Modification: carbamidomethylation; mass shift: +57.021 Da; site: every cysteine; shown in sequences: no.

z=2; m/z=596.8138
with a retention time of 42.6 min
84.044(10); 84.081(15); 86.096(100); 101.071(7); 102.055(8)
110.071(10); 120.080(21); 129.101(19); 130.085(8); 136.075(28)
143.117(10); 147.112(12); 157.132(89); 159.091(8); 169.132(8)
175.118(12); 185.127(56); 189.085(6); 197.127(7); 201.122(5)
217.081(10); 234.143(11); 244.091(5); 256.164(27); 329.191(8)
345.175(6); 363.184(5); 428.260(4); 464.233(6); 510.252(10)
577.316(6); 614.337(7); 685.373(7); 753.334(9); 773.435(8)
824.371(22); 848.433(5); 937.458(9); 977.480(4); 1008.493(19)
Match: AIALANEFESK [secure]
Modified residues: none | Precursor mass error: -0.4 ppm | Backbone bonds with an ion: 8 of 10 | Species: Phaeodactylum tricornutum | Neutral mass: 1191.613 Da | Stretches of unproven order: A1-I2, N6-E7
Annotated peaks:
imm L/I 86.10
a2+ 157.13
b2+ 185.13
b3+ 256.16
y7+ 824.37
imm F 120.08
y9+ 1008.49
y1-H2O+ 129.10
imm K-NH3 84.08
y1+ 147.11
y2+ 234.14
y4+ 510.25
int ES 217.08
imm E-H2O 84.04
y8+ 937.46
y6+ 753.33
y1-NH3+ 130.09
imm E 102.06
int ES-CO 189.09
y3-H2O+ 345.18
y3+ 363.18
int NE 244.09

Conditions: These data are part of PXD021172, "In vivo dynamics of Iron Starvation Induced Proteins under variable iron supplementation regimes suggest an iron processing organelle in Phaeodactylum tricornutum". Source species: Phaeodactylum tricornutum. The protein sample was treated with trypsin for digestion. Data were collected on Q Exactive Plus.